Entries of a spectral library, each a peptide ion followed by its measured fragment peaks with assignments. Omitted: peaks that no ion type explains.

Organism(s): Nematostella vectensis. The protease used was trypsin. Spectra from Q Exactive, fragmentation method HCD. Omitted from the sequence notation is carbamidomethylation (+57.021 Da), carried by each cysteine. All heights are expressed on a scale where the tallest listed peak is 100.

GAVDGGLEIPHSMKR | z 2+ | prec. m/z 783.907
110.0713 | 6% [immonium H]
129.0657 | 6% [b2]
175.1187 | 29% [y1]
228.1350 | 7% [b3]
340.1890 | 6% [internal-EIP]
343.1601 | 4% [b4]
357.1755 | 8% [internal-GGLE]
521.2844 | 6% [y4]
584.3142 | 5% [y10(2+)]
612.8264 | 17% [y11(2+)]
670.3398 | 7% [y12(2+)]
699.3310 | 8% [b8]
738.3676 | 7% [y6-17]
755.3966 | 100% [y6]
774.9032 | 5% [parent-18(2+)]
868.4841 | 20% [y7]
997.5269 | 21% [y8]
1224.6406 | 9% [y11]
1339.6818 | 18% [y12]
Estimated confidence: 0.99

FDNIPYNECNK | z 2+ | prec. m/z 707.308
120.0811 | 60% [immonium F]
129.1024 | 75% [y1-18]
130.0867 | 7% [y1-17]
133.0431 | 25% [immonium C(cam)]
136.0757 | 18% [immonium Y]
147.1125 | 19% [y1]
235.1085 | 7% [a2]
244.1292 | 66% [y2-17]
263.1027 | 32% [b2]
377.1443 | 69% [b3]
421.1875 | 8% [y3]
664.2628 | 5% [y5]
924.3856 | 100% [y7]
Estimated confidence: 0.99

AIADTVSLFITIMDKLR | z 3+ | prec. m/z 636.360
157.1336 | 100% [a2]
173.1289 | 8% [internal-TV-28]
185.1285 | 33% [b2]
201.1241 | 10% [internal-TV]
244.1289 | 10% [internal-DK]
270.1097 | 8% [internal-ADT-18]
288.1176 | 21% [internal-ADT]
416.2989 | 13% [y3]
662.3663 | 10% [y5]
668.8833 | 12% [y11(2+)]
775.4459 | 7% [y6]
861.9800 | 11% [y15(2+)]
876.4963 | 40% [y7]
989.5784 | 31% [y8]
1136.6635 | 43% [y9]
1336.7700 | 14% [y11]
Estimated confidence: 0.99

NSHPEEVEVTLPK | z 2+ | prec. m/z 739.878
110.0715 | 56% [immonium H]
129.1023 | 41% [y1-18]
130.0869 | 3% [y1-17]
147.1130 | 11% [y1]
226.1544 | 15% [y2-18]
244.1655 | 100% [y2]
321.1300 | 19% [b3-18]
339.1400 | 27% [b3]
356.1457 | 4% [internal-PEE]
357.2503 | 4% [y3]
458.2974 | 4% [y4]
584.2565 | 4% [internal-PEEVE]
639.3400 | 15% [y11(2+)]
731.3633 | 5% [parent-17(2+)]
922.3847 | 5% [b8]
1104.4891 | 10% [b10-18]
1105.4717 | 11% [b10-17]
1140.6141 | 26% [y10]
Estimated confidence: 0.99

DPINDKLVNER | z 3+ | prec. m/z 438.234
102.0555 | 5% [immonium E]
175.1192 | 43% [y1]
183.1496 | 37% [internal-PI-28]
185.0918 | 81% [a2]
211.1441 | 12% [internal-PI]
213.0867 | 37% [b2]
230.0768 | 8% [internal-ND]
244.1304 | 6% [internal-DK]
304.1629 | 6% [y2]
325.1860 | 6% [internal-PIN]
326.1670 | 5% [b3]
327.2033 | 5% [internal-LVN]
358.1711 | 5% [internal-NDK]
379.7288 | 20% [y6(2+)]
399.8904 | 63% [y10(3+)]
401.1789 | 7% [y3-17]
418.2043 | 96% [y3]
440.2152 | 6% [b4]
471.2520 | 5% [internal-INDK]
485.2611 | 5% [y8-18(2+)]
485.7504 | 18% [y8-17(2+)]
494.2641 | 84% [y8(2+)]
517.2721 | 100% [y4]
542.2955 | 7% [y9-17(2+)]
550.8066 | 65% [y9(2+)]
599.3302 | 16% [y10(2+)]
630.3561 | 73% [y5]
758.4510 | 13% [y6]
796.4158 | 6% [b7]
873.4750 | 13% [y7]
Estimated confidence: 0.99

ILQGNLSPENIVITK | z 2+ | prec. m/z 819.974
129.1024 | 48% [y1-18]
130.0863 | 16% [y1-17]
147.1129 | 30% [y1]
199.1805 | 61% [a2]
227.1753 | 34% [b2]
248.1604 | 42% [y2]
285.1562 | 12% [internal-GNL]
299.1718 | 12% [internal-LQG]
300.1291 | 22% [internal-QGN]
327.2027 | 13% [internal-NIV]
341.1449 | 13% [internal-PEN]
355.2348 | 17% [b3]
361.2450 | 30% [y3]
413.2143 | 14% [internal-LQGN]
454.2303 | 13% [internal-PENI]
460.3126 | 23% [y4]
509.2740 | 28% [b5-17]
526.2991 | 17% [b5]
639.3867 | 14% [b6]
697.8839 | 28% [y13-18(2+)]
913.5339 | 100% [y8]
1000.5679 | 95% [y9]
1113.6553 | 28% [y10]
1227.6869 | 13% [y11]
1284.7225 | 45% [y12]
Estimated confidence: 0.99